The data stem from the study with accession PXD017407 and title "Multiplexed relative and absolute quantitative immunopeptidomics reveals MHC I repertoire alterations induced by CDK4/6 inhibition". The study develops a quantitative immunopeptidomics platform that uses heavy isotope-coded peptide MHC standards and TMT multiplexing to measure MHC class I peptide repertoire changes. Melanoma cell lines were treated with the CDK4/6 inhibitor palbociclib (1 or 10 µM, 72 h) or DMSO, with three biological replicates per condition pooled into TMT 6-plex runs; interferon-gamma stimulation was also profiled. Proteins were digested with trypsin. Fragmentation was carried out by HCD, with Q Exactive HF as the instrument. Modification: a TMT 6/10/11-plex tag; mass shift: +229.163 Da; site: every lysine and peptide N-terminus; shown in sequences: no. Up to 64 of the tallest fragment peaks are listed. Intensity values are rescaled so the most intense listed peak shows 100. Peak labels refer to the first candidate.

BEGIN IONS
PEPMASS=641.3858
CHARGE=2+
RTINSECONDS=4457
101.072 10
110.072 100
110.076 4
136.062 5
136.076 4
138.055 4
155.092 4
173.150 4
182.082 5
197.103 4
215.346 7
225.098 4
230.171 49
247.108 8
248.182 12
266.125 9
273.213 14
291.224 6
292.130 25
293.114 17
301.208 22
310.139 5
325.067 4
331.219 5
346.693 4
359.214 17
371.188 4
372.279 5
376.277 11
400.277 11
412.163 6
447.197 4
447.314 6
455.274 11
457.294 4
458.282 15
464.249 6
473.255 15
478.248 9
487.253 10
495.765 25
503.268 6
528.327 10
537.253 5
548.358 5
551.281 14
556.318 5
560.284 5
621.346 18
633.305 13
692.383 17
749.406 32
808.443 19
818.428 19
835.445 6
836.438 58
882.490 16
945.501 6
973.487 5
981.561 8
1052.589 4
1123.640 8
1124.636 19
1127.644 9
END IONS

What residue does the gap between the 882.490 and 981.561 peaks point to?
The separation is 99.071, consistent with valine (V) at residue mass 99.068.

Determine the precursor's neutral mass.
Using (m/z − 1.00728) × 2, the mass is 1280.757 Da.

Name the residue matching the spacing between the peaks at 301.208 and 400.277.
The gap is 99.069, which matches valine (V), residue mass 99.068.

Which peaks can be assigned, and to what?
| m/z | ion |
|---|---|
| 136.08 | imm Y |
| 230.17 | cleaved tag |
| 273.21 | a1 |
| 301.21 | b1 |
| 372.28 | a2 |
| 376.28 | y1 |
| 400.28 | b2 |
| 447.31 | y2 |
| 457.29 | b3 |
| 548.36 | y3 |
| 808.44 | y6-17 |
| 882.49 | y7 |
| 981.56 | y8 |

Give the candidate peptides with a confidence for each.
AVGGGYTAK
Confidence: 0.99
Competing matches: n/a

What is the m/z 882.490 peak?
The peak at m/z 882.490 belongs to y7, i.e. the last 7 residues (GGGYTAK), charge 1+.